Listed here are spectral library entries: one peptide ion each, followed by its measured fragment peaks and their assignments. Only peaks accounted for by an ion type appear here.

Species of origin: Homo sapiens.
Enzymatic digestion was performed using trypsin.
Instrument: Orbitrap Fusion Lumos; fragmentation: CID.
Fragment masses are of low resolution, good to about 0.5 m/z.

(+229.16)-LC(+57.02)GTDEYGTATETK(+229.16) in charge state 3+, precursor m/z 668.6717
[376.32:41] y(1),
[377.28:4] y(1) 13C,
[477.39:72] y(2),
[478.32:3] y(2) 13C,
[534.90:5] b(7)²⁺,
[563.32:7] b(8)²⁺,
[588.40:12] y(3)-H2O,
[604.85:14] b(9)-H2O²⁺,
[606.43:22] y(3),
[607.42:3] y(3) 13C,
[613.88:26] b(9)²⁺,
[640.38:89] b(10)-H2O²⁺,
[649.41:26] b(10)²⁺,
[689.43:19] y(4)-H2O,
[690.94:28] b(11)-H2O²⁺,
[699.89:29] b(11)²⁺,
[707.51:33] y(4),
[708.38:4] y(4) 13C,
[755.45:100] b(12)-H2O²⁺,
[764.47:14] b(12)²⁺,
[778.45:5] y(5),
[815.03:59] b(13)²⁺,
[905.49:12] b(6),
[1068.53:11] b(7),
[1125.54:5] b(8),
[1226.63:7] b(9),
[1297.64:6] b(10)
How sure: firm, 99%

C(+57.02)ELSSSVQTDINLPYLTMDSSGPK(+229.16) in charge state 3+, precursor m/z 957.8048
[376.26:6] y(1),
[473.38:44] y(2),
[474.38:7] y(2) 13C,
[530.39:43] y(3),
[531.36:11] y(3) 13C,
[617.40:17] y(4),
[618.40:6] y(4) 13C,
[704.48:19] y(5),
[705.49:4] y(5) 13C,
[713.20:100] y(11)²⁺,
[724.64:14] b(13)²⁺,
[745.35:4] b(7)-H2O,
[763.46:7] b(7),
[764.35:3] b(7) 13C,
[769.75:22] y(12)²⁺,
[801.52:4] y(6)-H2O,
[819.53:21] y(6),
[820.53:6] y(6) 13C,
[826.70:25] y(13)²⁺,
[854.60:3] b(15)²⁺,
[883.30:9] y(14)²⁺,
[891.42:5] b(8),
[940.44:11] y(15)²⁺,
[950.56:4] y(7),
[991.34:11] y(16)²⁺,
[1051.62:11] y(8),
[1052.63:7] y(8) 13C,
[1055.45:18] y(17)²⁺,
[1107.52:7] b(10),
[1108.54:5] b(10) 13C,
[1128.45:16] b(20)²⁺,
[1182.73:13] y(20)-H2O²⁺,
[1202.60:4] b(11)-H2O,
[1203.61:5] b(11)-NH3,
[1220.60:14] b(11),
[1221.56:13] b(11) 13C,
[1334.65:9] b(12),
[1406.75:3] y(11)-H2O,
[1424.80:8] y(11),
[1429.74:8] b(13)-H2O,
[1430.74:13] b(13)-NH3,
[1431.74:5] b(13)-NH3 13C,
[1447.75:45] b(13),
[1448.74:39] b(13) 13C,
[1820.96:3] b(16)
How sure: firm, 99%

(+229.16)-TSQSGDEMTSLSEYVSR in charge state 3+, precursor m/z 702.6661
[262.16:21] y(2),
[361.26:10] y(3),
[467.98:10] b(7)²⁺,
[524.35:32] y(4),
[525.27:13] y(4) 13C,
[533.71:19] b(8)²⁺,
[546.32:9] b(3),
[575.08:25] b(9)-H2O²⁺,
[584.10:54] b(9)²⁺,
[618.62:66] b(10)-H2O²⁺,
[636.42:11] y(5)-NH3,
[653.37:32] y(5),
[672.36:7] b(5)-H2O,
[674.83:40] b(11)-H2O²⁺,
[684.20:23] b(11)²⁺,
[722.43:5] y(6)-H2O,
[727.74:29] b(12)²⁺,
[740.39:90] y(6),
[741.36:50] y(6) 13C,
[805.59:6] b(6),
[853.51:22] y(7),
[854.58:12] y(7) 13C,
[873.35:11] b(14)²⁺,
[923.39:100] b(15)²⁺,
[934.53:20] b(7),
[935.46:14] b(7) 13C,
[940.59:14] y(8),
[1041.68:8] y(9),
[1065.45:7] b(8),
[1235.61:10] b(10)-H2O
How sure: firm, 99%

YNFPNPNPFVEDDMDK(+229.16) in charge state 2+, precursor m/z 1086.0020
[376.26:7] y(1),
[425.17:3] b(3),
[619.34:3] b(5)-NH3,
[622.43:7] y(3),
[662.85:5] y(9)²⁺,
[737.42:10] y(4),
[768.41:27] y(11)²⁺,
[825.54:2] y(12)²⁺,
[830.43:8] b(7)-NH3,
[847.47:11] b(7),
[848.33:2] b(7) 13C,
[852.56:12] y(5),
[873.94:100] y(13)²⁺,
[947.51:76] y(14)²⁺,
[963.54:6] y(6)-H2O,
[981.50:27] y(6),
[1173.59:8] b(10)-NH3,
[1190.66:7] b(10),
[1227.62:7] y(8),
[1301.75:2] b(11)-H2O,
[1306.76:6] y(9)-H2O,
[1319.64:3] b(11),
[1320.72:1] b(11) 13C,
[1324.68:75] y(9),
[1325.63:3] y(9) 13C,
[1438.73:5] y(10),
[1535.79:68] y(11),
[1536.61:6] y(11) 13C,
[1549.76:3] b(13),
[1649.75:7] y(12),
[1746.88:10] y(13),
[1778.75:3] b(15)-NH3,
[1795.84:4] b(15)
How sure: firm, 99%